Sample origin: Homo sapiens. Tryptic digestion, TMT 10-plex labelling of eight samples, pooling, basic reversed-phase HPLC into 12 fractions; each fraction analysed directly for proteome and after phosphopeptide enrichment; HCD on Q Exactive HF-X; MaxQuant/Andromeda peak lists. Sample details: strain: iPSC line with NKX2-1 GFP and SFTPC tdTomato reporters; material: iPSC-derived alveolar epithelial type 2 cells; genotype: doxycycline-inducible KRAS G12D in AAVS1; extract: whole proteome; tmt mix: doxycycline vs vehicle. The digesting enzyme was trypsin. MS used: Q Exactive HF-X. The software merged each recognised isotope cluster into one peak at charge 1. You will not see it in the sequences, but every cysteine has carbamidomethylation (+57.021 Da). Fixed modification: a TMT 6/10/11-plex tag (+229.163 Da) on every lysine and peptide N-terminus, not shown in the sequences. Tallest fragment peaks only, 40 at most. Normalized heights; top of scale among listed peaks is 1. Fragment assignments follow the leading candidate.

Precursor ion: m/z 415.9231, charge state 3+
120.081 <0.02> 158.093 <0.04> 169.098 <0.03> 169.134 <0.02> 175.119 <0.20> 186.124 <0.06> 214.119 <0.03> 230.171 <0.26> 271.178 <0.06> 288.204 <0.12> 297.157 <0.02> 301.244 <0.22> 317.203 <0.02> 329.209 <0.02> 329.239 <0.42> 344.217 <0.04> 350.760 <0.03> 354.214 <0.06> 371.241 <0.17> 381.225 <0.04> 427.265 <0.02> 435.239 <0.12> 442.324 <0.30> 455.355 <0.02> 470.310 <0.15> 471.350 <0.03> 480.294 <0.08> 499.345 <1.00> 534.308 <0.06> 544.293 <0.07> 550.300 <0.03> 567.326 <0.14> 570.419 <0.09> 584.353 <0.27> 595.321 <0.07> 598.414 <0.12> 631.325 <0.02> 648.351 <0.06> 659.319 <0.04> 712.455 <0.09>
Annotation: 175.119: y1 | 288.204: y2 | 435.239: y3 | 534.308: y4 | 648.351: y5 | 329.239: b1 | 442.324: b2 | 499.345: b3 | 598.414: b4 | 712.455: b5 | 158.093: y1-NH3 | 271.178: y2-NH3 | 371.241: y3-CH4SO | 470.310: y4-CH4SO | 584.353: y5-CH4SO | 631.325: y5-NH3 | 301.244: a1 | 471.350: a3 | 570.419: a4 | 186.124: internal VN-CO | 214.119: internal VN | 230.171: whole tag
Top hit: VLGVNVM[+15.9949]LR
ID confidence: 99%
PTMs: oxidation on M7
Formula: C52[13C]4H101N14[15N]O14S
Monoisotopic mass: 1244.7478 Da
Mass error: -0.2 ppm
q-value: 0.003
Order not shown by the fragments: none